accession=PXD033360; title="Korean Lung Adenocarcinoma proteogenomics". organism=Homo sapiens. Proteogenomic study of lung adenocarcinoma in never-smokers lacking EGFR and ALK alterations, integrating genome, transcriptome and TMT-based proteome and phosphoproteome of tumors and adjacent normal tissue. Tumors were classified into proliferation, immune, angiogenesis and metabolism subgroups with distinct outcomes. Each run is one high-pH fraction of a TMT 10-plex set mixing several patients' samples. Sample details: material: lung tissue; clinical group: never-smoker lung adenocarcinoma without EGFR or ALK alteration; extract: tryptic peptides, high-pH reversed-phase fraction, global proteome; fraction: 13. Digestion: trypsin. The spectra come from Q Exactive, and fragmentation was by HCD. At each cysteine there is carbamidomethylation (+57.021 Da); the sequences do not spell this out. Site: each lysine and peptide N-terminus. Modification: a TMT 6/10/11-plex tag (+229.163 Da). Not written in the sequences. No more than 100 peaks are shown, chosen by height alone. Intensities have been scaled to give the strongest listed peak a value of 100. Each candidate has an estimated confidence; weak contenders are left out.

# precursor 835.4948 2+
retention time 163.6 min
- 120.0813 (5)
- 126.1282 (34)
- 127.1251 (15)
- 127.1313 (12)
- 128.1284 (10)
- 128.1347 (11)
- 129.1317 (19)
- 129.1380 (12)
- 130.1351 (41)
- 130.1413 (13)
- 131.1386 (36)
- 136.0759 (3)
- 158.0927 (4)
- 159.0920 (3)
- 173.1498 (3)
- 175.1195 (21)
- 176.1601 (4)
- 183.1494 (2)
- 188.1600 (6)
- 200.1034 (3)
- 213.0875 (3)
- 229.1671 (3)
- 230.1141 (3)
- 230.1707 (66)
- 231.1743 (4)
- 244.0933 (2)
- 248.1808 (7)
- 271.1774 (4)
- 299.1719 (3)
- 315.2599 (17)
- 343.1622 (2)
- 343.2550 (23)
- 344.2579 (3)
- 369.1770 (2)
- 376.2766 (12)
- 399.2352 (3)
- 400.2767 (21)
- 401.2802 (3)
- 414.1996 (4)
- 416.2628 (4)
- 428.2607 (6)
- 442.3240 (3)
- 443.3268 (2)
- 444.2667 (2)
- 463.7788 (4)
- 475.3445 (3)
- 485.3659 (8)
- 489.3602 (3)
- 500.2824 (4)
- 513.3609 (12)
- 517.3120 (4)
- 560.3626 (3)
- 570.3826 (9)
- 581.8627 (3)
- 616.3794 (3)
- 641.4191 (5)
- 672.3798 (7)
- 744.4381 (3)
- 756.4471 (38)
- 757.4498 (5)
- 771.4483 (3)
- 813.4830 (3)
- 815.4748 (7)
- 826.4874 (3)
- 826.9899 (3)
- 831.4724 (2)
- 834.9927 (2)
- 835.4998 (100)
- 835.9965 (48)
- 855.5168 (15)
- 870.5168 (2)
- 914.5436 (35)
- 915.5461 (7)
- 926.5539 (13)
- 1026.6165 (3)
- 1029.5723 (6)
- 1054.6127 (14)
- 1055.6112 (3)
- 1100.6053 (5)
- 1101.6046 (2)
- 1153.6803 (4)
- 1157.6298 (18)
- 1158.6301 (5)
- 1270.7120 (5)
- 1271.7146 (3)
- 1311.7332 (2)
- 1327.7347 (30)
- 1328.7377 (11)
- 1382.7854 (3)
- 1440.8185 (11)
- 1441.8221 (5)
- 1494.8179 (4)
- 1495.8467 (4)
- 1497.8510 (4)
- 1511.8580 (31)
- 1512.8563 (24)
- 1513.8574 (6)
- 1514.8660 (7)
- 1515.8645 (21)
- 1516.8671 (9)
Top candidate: LGLGADVAQVTGALR [99%]
Mods: only the fixed ones
Calculated mass: 1668.9726 Da
Backbone bonds with an ion: 13 of 14
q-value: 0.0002
Source protein: Matrix metalloproteinase-9 (MMP9, P14780)
Species: Homo sapiens
Residues the ladder does not order: G12-A13
Ions assigned: 175.1195 (y1+ +R), 416.2628 (y4+ +GAL), 517.3120 (y5+ +T), 616.3794 (y6+ +V), 744.4381 (y7+ +Q), 815.4748 (y8+ +A), 914.5436 (y9+ +V), 1029.5723 (y10+ +D), 1100.6053 (y11+ +A), 1157.6298 (y12+ +G), 1270.7120 (y13+ +L), 1327.7347 (y14+ +G), 343.2550 (b1+ +L), 400.2767 (b2+ +G), 513.3609 (b3+ +L), 570.3826 (b4+ +G), 641.4191 (b5+ +A), 756.4471 (b6+ +D), 855.5168 (b7+ +V), 926.5539 (b8+ +A), 1054.6127 (b9+ +Q), 1153.6803 (b10+ +V), 1382.7854 (b13+ +TGA), 158.0927 (y1-NH3+), 271.1774 (y2-NH3+), 399.2352 (y4-NH3+), 500.2824 (y5-NH3+), 315.2599 (a1+), 485.3659 (a3+), 1026.6165 (a9+), 826.4874 (parent-H2O++), 835.4998 (parent++), 200.1034 (internal AQ), 230.1141 (internal TGA), 244.0933 (internal GAD), 299.1719 (internal VAQ), 343.1622 (internal GADV), 414.1996 (internal DVAQ), 230.1707 (intact tag), 126.1282 (tag reporter), 127.1251 (tag reporter), 127.1313 (tag reporter), 128.1284 (tag reporter), 128.1347 (tag reporter), 129.1317 (tag reporter), 129.1380 (tag reporter), 130.1351 (tag reporter), 130.1413 (tag reporter), 131.1386 (tag reporter), 231.1743 (intact tag isotope), 344.2579 (b1+ isotope), 401.2802 (b2+ isotope), 757.4498 (b6+ isotope), 826.9899 (parent-H2O++ isotope), 835.9965 (parent++ isotope), 915.5461 (y9+ isotope), 1055.6112 (b9+ isotope), 1101.6046 (y11+ isotope), 1158.6301 (y12+ isotope), 1271.7146 (y13+ isotope), 1328.7377 (y14+ isotope)